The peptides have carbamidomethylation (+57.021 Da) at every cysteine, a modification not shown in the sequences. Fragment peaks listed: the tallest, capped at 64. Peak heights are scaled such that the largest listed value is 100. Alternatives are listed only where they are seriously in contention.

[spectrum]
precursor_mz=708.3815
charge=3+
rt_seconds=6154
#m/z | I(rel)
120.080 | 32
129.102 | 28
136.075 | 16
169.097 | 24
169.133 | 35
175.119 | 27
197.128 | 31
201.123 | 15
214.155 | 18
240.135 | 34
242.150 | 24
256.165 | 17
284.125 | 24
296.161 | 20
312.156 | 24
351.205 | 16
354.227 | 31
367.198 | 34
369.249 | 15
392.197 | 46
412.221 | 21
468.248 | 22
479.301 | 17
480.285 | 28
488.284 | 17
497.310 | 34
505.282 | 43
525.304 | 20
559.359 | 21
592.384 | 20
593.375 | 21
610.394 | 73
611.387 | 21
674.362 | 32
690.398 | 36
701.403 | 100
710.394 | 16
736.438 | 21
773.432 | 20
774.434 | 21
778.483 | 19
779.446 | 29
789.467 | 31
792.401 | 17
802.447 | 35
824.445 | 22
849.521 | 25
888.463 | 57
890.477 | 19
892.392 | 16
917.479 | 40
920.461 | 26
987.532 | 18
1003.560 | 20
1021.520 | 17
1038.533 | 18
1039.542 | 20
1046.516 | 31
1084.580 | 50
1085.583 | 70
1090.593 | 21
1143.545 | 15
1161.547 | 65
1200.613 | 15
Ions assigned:
mz,ion
392.197,y3 +NMK
505.282,y4 +I
701.403,y6 +PV
351.205,y6^2+
802.447,y7 +T
917.479,y8 +D
1046.516,y9 +E
1161.547,y10 +D
242.150,b2 +QL
497.310,b5 +AAL
610.394,b6 +L
778.483,b8 +PA
849.521,b9 +A
129.102,y1-H2O
1143.545,y10-H2O
296.161,b3-NH3
367.198,b4-NH3
479.301,b5-H2O
480.285,b5-NH3
592.384,b6-H2O
214.155,a2
240.135,PAA internal
256.165,LAA internal
369.249,LAAL internal
468.248,PAAID internal
Best hit: QLAALLPAAIDEDTPVINMK
Estimated confidence: strong
Mods: none | Elemental formula: C94H159N23O30S | Monoisotopic mass: 2122.1344 Da | Error: -5.5 ppm | Share of listed intensity explained: 45% | Residues the ladder does not order: Q1-L2, A3-L5, P7-A8, P15-V16, N18-K20

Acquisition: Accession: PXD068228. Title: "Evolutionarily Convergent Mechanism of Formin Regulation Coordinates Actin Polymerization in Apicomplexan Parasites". Derived from Toxoplasma gondii ME49. Proteins were subjected to digestion with trypsin. Data acquired on Orbitrap Eclipse.